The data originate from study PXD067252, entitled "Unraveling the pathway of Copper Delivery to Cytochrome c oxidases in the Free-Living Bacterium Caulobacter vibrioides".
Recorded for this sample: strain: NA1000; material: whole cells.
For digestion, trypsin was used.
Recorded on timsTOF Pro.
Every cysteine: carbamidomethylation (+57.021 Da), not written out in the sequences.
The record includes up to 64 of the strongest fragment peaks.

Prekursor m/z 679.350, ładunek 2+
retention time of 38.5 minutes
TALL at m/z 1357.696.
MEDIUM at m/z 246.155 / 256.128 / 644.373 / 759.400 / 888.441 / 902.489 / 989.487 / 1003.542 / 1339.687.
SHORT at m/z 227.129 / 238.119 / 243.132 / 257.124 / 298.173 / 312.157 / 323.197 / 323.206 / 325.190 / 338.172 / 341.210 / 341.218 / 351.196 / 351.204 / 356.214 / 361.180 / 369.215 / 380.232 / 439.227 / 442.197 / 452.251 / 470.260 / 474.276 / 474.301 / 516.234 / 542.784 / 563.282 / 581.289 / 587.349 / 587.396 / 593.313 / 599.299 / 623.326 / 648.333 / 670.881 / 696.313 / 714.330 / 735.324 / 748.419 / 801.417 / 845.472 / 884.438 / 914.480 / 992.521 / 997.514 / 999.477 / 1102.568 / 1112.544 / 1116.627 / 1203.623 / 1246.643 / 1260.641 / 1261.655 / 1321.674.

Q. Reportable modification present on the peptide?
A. No modification to report.

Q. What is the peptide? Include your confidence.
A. PGTLTEDGLLDAR (confident)

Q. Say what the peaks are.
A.
y2	246.155
y3	361.180
y4	474.276
y5	587.349
y6	644.373
y7	759.400
y8	888.441
y9	989.487
y10	1102.568
y11	1203.623
y12	1260.641
b3	256.128
b4	369.215
b5	470.260
b6	599.299
b7	714.330
b9	884.438
b10	997.514
b11	1112.544
y10-H2O++	542.784
y11-H2O++	593.313
b3-H2O	238.119
b4-H2O	351.204
b5-H2O	452.251
b6-H2O	581.289
b7-H2O	696.313
a4	341.218
parent	1357.696
y12 M+1	1261.655

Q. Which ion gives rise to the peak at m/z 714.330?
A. That's b7 at m/z 714.330, in other words the first 7 residues (PGTLTED), charge 1+.